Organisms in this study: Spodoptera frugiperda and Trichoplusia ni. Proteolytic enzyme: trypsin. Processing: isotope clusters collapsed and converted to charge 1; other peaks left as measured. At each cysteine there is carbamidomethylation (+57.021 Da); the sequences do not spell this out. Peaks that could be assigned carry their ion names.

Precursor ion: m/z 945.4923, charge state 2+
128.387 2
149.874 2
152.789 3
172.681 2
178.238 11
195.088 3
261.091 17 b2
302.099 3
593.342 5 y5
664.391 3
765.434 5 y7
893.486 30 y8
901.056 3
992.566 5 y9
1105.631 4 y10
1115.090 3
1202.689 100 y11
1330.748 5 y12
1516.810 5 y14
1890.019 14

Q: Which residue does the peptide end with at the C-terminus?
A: Arginine (R).

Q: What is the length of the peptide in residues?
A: 17 amino acid residues.

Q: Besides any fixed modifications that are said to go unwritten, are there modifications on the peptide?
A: No, there is none to report.

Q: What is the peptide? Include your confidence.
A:
* MELGEQPLVQTASAIFR, 99%

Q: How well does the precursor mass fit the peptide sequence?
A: Error -0.9 ppm vs. calculated m/z 945.4931.

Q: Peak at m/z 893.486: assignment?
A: The peak at m/z 893.486 is the ion y8, which here means the last 8 residues (QTASAIFR), charge 1+.

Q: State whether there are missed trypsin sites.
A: No missed sites.

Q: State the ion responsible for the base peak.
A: The peak at m/z 1202.689 is assigned to y11, which represents the last 11 residues (PLVQTASAIFR), charge 1+.